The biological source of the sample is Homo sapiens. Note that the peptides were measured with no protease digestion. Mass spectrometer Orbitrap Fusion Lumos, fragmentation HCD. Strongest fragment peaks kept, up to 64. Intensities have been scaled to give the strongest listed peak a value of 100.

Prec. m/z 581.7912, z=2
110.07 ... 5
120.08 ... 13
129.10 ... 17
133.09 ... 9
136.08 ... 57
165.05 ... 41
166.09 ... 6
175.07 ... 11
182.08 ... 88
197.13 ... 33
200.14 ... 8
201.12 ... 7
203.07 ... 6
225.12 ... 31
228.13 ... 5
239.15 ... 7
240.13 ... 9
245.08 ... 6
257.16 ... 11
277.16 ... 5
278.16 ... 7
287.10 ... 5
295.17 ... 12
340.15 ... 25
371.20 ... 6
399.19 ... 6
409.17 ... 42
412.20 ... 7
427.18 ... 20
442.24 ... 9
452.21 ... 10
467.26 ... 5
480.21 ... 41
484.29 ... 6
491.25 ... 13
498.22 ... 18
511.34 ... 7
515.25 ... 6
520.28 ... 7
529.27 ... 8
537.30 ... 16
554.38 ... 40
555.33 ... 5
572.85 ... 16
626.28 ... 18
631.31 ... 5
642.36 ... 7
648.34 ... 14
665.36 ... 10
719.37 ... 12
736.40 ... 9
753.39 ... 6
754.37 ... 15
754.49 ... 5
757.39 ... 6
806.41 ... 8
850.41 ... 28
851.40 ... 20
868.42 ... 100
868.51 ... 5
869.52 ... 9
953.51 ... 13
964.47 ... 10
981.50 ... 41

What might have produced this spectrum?
[-17.0265]-QLDSAQKNLY - very strong

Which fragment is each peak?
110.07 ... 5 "none"
120.08 ... 13 "none"
129.10 ... 17 "none"
133.09 ... 9 "none"
136.08 ... 57 "imm(Y)"
165.05 ... 41 "none"
166.09 ... 6 "none"
175.07 ... 11 "internal DS-CO"
182.08 ... 88 "y1"
197.13 ... 33 "a2"
200.14 ... 8 "internal NL-CO"
201.12 ... 7 "none"
203.07 ... 6 "internal DS"
225.12 ... 31 "b2"
228.13 ... 5 "internal NL"
239.15 ... 7 "none"
240.13 ... 9 "none"
245.08 ... 6 "none"
257.16 ... 11 "internal QK"
277.16 ... 5 "y2-H2O"
278.16 ... 7 "none"
287.10 ... 5 "none"
295.17 ... 12 "y2"
340.15 ... 25 "b3"
371.20 ... 6 "internal QKN"
399.19 ... 6 "a4"
409.17 ... 42 "b4-H2O"
412.20 ... 7 "none"
427.18 ... 20 "b4"
442.24 ... 9 "internal AQKN"
452.21 ... 10 "none"
467.26 ... 5 "none"
480.21 ... 41 "b5-H2O"
484.29 ... 6 "internal QKNL"
491.25 ... 13 "b9++"
498.22 ... 18 "b5"
511.34 ... 7 "none"
515.25 ... 6 "none"
520.28 ... 7 "y4-NH3"
529.27 ... 8 "none"
537.30 ... 16 "y4"
554.38 ... 40 "none"
555.33 ... 5 "none"
572.85 ... 16 "none"
626.28 ... 18 "b6"
631.31 ... 5 "none"
642.36 ... 7 "none"
648.34 ... 14 "y5-NH3"
665.36 ... 10 "y5"
719.37 ... 12 "y6-NH3"
736.40 ... 9 "y6"
753.39 ... 6 "none"
754.37 ... 15 "b7"
754.49 ... 5 "none"
757.39 ... 6 "none"
806.41 ... 8 "y7-NH3"
850.41 ... 28 "b8-H2O"
851.40 ... 20 "none"
868.42 ... 100 "b8"
868.51 ... 5 "none"
869.52 ... 9 "none"
953.51 ... 13 "a9"
964.47 ... 10 "b9-NH3"
981.50 ... 41 "b9"

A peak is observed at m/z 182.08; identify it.
At m/z 182.08 the ion is y1, which denotes the last residue (Y), charge 1+.

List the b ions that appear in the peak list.
b2, b3, b4, b5, b6, b7, b8 and b9.